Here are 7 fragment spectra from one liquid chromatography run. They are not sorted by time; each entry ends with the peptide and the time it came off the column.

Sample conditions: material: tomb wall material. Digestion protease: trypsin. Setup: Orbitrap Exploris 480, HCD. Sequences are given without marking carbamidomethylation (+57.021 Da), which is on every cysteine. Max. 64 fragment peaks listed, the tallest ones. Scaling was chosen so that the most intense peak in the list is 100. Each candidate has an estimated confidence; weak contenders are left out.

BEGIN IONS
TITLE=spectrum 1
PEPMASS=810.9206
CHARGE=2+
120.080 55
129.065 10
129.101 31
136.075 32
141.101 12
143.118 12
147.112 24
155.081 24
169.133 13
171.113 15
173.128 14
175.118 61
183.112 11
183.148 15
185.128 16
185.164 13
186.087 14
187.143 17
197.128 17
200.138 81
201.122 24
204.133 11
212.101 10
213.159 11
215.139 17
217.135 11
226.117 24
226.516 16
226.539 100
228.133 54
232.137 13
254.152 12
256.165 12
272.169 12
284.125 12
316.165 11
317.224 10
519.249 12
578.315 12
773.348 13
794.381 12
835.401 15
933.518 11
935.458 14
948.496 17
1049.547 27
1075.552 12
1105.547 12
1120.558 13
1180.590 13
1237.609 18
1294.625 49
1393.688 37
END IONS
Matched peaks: 175.118 [y_1 +R] | 835.401 [y_7] | 948.496 [y_8 +L] | 1049.547 [y_9 +T] | 1180.590 [y_10 +M] | 1237.609 [y_11 +G] | 1294.625 [y_12 +G] | 1393.688 [y_13 +V] | 228.133 [b_2 +NI] | 200.138 [a_2]
Candidate peptides:
* NIVGGMTLEETLTSR (confidence 99%)
Recorded at 71.9 min

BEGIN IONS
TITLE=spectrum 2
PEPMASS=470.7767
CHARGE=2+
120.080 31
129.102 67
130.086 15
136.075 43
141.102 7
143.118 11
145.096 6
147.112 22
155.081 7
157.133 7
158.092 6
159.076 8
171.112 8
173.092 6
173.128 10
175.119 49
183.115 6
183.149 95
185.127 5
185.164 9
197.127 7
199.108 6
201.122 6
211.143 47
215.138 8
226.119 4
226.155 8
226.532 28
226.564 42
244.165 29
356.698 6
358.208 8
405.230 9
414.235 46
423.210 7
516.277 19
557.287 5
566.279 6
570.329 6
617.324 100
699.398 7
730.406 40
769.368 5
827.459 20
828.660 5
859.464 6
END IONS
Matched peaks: 147.112 [y_1 +K] | 244.165 [y_2 +P] | 358.208 [y_3 +N] | 516.277 [y_5 +GT] | 617.324 [y_6 +T] | 730.406 [y_7 +I] | 827.459 [y_8 +P] | 414.235 [y_8²⁺] | 211.143 [b_2 +IP] | 129.102 [y_1-H2O] | 130.086 [y_1-NH3] | 226.155 [y_2-H2O] | 356.698 [y_7-H2O²⁺] | 405.230 [y_8-H2O²⁺] | 183.149 [a_2] | 159.076 [internal-TG] | 197.127 [internal-IT-H2O] | 215.138 [internal-IT]
Candidate peptides:
* IPITGTNPK (confidence 99%)
Recorded at 20.3 min

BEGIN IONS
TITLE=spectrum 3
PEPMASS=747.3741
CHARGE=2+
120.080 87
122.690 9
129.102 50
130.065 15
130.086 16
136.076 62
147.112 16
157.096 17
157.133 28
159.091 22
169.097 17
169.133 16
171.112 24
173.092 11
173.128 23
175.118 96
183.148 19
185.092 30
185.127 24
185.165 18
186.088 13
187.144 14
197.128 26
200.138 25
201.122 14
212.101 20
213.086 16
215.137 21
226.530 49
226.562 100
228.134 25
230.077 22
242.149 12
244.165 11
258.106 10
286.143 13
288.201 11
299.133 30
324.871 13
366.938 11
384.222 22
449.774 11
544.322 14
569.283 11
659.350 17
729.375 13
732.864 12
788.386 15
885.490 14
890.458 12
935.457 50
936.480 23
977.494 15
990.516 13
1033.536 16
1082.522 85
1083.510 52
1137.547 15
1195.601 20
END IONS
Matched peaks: 175.118 [y_1 +R] | 544.322 [y_5] | 659.350 [y_6 +D] | 788.386 [y_7 +E] | 935.457 [y_8 +F] | 1082.522 [y_9 +F] | 1195.601 [y_10 +I] | 185.092 [b_2 +SP] | 299.133 [b_3 +N] | 157.096 [a_2] | 242.149 [internal-VAA] | 120.080 [imm F]
Candidate peptides:
* SPNIFFEDVAAQR (confidence 99%)
Recorded at 71.9 min

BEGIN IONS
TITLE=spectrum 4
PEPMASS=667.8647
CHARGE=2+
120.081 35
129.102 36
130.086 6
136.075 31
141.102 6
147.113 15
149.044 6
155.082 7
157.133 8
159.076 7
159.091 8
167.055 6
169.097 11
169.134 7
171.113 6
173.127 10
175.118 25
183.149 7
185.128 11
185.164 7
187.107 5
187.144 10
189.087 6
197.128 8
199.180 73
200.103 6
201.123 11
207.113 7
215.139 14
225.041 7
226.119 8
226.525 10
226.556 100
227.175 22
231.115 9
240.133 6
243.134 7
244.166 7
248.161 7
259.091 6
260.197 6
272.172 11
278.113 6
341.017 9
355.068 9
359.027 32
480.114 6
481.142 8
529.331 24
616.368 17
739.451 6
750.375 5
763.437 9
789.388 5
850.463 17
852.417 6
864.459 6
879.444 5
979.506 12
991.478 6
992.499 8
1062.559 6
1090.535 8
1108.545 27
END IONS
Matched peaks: 147.113 [y_1 +K] | 248.161 [y_2 +T] | 529.331 [y_5 +PAL] | 616.368 [y_6 +S] | 763.437 [y_7 +F] | 850.463 [y_8 +S] | 979.506 [y_9 +E] | 1108.545 [y_10 +E] | 227.175 [b_2 +LI] | 129.102 [y_1-H2O] | 130.086 [y_1-NH3] | 1090.535 [y_10-H2O] | 199.180 [a_2] | 120.081 [imm F]
Candidate peptides:
* LIEESFSPALTK (confidence 99%)
Recorded at 57.8 min

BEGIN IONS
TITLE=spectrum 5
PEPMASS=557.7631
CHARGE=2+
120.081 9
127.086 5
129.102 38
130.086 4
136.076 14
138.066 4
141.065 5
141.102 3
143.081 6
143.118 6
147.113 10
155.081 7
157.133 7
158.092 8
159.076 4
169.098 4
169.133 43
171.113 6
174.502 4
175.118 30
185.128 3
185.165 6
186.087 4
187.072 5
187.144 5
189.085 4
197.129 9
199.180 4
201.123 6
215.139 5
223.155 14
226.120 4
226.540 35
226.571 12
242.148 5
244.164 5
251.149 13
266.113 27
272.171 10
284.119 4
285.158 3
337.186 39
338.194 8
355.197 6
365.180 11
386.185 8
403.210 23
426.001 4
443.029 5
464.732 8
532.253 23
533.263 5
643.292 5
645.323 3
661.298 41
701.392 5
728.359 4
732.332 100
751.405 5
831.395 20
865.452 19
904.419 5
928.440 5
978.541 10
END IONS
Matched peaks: 175.118 [y_1 +R] | 403.210 [y_3 +PM] | 532.253 [y_4 +E] | 661.298 [y_5 +E] | 732.332 [y_6 +A] | 831.395 [y_7 +V] | 928.440 [y_8 +P] | 464.732 [y_8²⁺] | 187.072 [b_2 +EG] | 284.119 [b_3 +P] | 158.092 [y_1-NH3] | 386.185 [y_3-NH3] | 643.292 [y_5-H2O] | 266.113 [b_3-H2O] | 365.180 [b_4-H2O] | 159.076 [a_2] | 127.086 [internal-GP-CO] | 143.118 [internal-VA-CO] | 155.081 [internal-GP] | 169.133 [internal-PV-CO] | 171.113 [internal-VA] | 197.129 [internal-PV]
Candidate peptides:
* EGPVAEEPMR (confidence 99%)
Recorded at 23.2 min

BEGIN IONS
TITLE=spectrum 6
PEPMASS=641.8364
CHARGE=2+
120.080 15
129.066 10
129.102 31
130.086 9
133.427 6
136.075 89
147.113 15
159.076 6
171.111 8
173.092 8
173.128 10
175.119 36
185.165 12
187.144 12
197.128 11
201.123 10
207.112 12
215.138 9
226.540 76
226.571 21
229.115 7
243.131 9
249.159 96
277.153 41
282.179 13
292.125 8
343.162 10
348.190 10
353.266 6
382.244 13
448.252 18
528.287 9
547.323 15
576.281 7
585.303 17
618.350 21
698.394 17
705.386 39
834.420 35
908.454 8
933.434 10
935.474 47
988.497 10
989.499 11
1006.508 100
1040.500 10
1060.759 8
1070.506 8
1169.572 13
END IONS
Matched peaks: 175.119 [y_1 +R] | 448.252 [y_4 +TAT] | 547.323 [y_5 +V] | 618.350 [y_6 +A] | 705.386 [y_7 +S] | 834.420 [y_8 +E] | 935.474 [y_9 +T] | 1006.508 [y_10 +A] | 1169.572 [y_11 +Y] | 277.153 [b_2 +LY] | 348.190 [b_3 +A] | 988.497 [y_10-H2O] | 576.281 [y_11-H2O²⁺] | 989.499 [b_10-H2O] | 249.159 [a_2] | 159.076 [internal-SA] | 171.111 [internal-AV] | 173.092 [internal-AT] | 173.128 [internal-VT-CO] | 201.123 [internal-VT] | 136.075 [imm Y]
Candidate peptides:
* LYATESAVTATR (confidence 99%)
Recorded at 29.9 min

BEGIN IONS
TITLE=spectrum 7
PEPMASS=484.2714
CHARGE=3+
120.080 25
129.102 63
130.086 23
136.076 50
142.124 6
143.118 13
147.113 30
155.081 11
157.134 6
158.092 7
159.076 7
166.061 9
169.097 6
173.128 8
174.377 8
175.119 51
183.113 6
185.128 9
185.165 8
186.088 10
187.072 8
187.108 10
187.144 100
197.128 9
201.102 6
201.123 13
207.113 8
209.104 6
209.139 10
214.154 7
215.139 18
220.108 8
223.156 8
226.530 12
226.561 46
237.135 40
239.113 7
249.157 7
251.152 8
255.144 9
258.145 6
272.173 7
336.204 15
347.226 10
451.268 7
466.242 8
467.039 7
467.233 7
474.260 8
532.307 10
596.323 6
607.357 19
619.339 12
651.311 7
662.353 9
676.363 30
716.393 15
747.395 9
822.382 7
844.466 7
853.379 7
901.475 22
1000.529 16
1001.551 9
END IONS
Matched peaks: 147.113 [y_1 +K] | 347.226 [y_3 +TV] | 532.307 [y_5 +GQ] | 747.395 [y_8 +SGA] | 844.466 [y_9 +P] | 901.475 [y_10 +G] | 1000.529 [y_11 +V] | 215.139 [b_2 +TI] | 451.268 [b_4 +VH] | 607.357 [b_6 +VG] | 129.102 [y_1-H2O] | 130.086 [y_1-NH3] | 258.145 [y_5-NH3²⁺] | 197.128 [b_2-H2O] | 187.144 [a_2] | 186.088 [internal-GAG] | 336.204 [internal-VHV]
Candidate peptides:
* TIVHVGPSGAGQTVK (confidence 99%)
Recorded at 21.0 min